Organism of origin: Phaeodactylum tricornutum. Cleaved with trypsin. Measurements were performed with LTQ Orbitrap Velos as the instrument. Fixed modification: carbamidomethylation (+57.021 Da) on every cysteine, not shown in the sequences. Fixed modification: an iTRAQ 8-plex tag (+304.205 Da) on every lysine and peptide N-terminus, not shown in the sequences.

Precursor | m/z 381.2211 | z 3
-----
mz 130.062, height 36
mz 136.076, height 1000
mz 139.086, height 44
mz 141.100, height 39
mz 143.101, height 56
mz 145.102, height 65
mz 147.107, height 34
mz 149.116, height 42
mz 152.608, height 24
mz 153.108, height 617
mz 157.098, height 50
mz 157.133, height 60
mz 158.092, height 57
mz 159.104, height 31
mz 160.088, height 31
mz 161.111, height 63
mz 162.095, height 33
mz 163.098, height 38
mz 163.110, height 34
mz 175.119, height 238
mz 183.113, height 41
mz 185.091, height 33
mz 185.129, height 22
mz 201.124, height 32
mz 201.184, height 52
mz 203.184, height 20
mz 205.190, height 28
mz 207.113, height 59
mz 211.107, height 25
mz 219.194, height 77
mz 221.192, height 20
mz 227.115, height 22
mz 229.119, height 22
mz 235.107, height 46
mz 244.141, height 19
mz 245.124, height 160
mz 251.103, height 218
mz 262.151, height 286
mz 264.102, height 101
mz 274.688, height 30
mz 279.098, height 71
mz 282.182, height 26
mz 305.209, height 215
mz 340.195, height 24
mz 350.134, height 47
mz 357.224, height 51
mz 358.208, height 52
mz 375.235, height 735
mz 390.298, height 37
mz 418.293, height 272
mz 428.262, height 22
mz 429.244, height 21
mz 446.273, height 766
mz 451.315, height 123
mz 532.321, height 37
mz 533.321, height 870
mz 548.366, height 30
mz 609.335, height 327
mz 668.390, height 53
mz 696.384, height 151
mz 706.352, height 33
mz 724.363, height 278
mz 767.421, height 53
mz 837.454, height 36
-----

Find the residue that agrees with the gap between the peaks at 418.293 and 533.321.
The gap comes to 115.028. The residue that fits is aspartate (D), residue mass 115.027.

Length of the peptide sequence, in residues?
A total of 7 residues.

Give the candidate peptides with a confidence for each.
1. LDYALSR [0.99]

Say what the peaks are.
136.076 [imm Y], 157.133 [internal AL-CO], 158.092 [y1-NH3], 175.119 [y1], 183.113 [internal LS-H2O], 185.129 [internal AL], 201.124 [internal LS], 207.113 [internal YA-CO], 235.107 [internal YA], 244.141 [y2-H2O], 245.124 [y2-NH3], 251.103 [internal DY-CO], 262.151 [y2], 279.098 [internal DY], 350.134 [internal DYA], 357.224 [y3-H2O], 358.208 [y3-NH3], 375.235 [y3], 390.298 [a1], 418.293 [b1], 428.262 [y4-H2O], 429.244 [y4-NH3], 446.273 [y4], 533.321 [b2], 609.335 [y5], 668.390 [a3], 696.384 [b3], 706.352 [y6-H2O], 724.363 [y6], 767.421 [b4]

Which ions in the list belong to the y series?
y1, y2, y3, y4, y5 and y6.

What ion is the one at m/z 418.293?
m/z 418.293 is identified as b1, representing the first residue (L), charge 1+.

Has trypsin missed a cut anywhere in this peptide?
No missed cleavages.